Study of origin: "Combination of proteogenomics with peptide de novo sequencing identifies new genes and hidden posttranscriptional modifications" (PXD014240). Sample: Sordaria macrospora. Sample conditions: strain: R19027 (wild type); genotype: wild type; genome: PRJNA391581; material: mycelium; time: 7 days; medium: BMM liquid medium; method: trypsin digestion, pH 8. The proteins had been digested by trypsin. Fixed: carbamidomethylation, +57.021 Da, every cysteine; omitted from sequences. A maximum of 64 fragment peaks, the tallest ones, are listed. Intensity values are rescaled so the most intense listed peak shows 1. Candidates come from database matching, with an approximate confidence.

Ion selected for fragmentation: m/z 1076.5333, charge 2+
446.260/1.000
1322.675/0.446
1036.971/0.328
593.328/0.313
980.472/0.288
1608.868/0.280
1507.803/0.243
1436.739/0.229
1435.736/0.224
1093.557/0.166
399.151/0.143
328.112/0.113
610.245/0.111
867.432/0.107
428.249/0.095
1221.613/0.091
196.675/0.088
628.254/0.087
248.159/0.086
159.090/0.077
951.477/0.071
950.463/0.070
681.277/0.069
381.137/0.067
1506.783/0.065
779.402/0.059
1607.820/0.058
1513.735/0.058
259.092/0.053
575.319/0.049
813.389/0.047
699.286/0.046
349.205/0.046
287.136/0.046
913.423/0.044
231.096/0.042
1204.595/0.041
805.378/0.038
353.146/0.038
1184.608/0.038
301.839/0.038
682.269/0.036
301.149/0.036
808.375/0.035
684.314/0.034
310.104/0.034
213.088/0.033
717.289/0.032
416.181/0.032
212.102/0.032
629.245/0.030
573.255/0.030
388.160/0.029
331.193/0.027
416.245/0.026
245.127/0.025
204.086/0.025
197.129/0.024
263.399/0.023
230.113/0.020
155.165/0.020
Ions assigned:
248.159,y2
349.205,y3
446.260,y4
593.328,y5
779.402,y6
980.472,y8
1093.557,y9
1221.613,y10
1322.675,y11
1435.736,y12
1506.783,y13
1607.820,y14
259.092,b2
717.289,b7
331.193,y3-H2O
428.249,y4-H2O
575.319,y5-H2O
1204.595,y10-NH3
328.112,b3-H2O
399.151,b4-H2O
628.254,b6-H2O
629.245,b6-NH3
699.286,b7-H2O
913.423,b9-H2O
231.096,a2
212.102,internal-QT-H2O
230.113,internal-QT
245.127,internal-FP
301.149,internal-AQT
388.160,internal-NSW
159.090,W immonium
1436.739,y12 iso1
Best candidate: EESAQTALTQLNSWFPTTK
How sure: high
Formula: C95H146N24O33 | Monoisotopic mass: 2151.0484 Da | Error: +1.7 ppm | Bonds covered: 13 of 18 | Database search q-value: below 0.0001 | From protein: Nitronate monooxygenase domain-containing protein (SMACR_06122, A0A8S8ZWE9) | Residues: 11-29 | Taxon: Sordaria macrospora | Order taken from the database: S3-Q5, N12-S13, T18-K19